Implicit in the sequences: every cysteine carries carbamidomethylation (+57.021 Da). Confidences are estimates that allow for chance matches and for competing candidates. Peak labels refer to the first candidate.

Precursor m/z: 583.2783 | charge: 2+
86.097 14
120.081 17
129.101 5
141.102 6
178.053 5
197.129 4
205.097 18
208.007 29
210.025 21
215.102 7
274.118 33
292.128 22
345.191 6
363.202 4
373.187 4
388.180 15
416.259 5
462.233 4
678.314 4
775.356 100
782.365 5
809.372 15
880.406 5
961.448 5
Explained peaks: [(775.356, "y7"), (274.118, "b3-H2O"), (292.128, "b3"), (205.097, "b2"), (120.081, "imm F"), (388.180, "y7 2+"), (961.448, "y9"), (678.314, "y6"), (462.233, "y4"), (373.187, "b4-H2O"), (197.129, "internal-VP")]
Shortlist:
1. FGSVPTDETGR - 99%
Formula: C49H76N14O19; Intensity explained: 64%; Protein: Mannose-1-phosphate guanylyltransferase (RAM_05170, A0A9R0NS14); Order not shown by the fragments: F1-G2, T6-D7, E8-R11

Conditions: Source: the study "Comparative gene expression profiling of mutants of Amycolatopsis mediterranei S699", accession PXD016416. Material from Amycolatopsis mediterranei S699 was analysed. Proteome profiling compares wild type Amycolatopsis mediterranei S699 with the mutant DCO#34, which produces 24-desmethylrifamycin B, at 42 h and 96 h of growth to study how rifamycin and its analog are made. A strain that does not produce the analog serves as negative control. Sample conditions: material: cells. Proteins were proteolysed with trypsin. For these measurements the instrument was Q Exactive.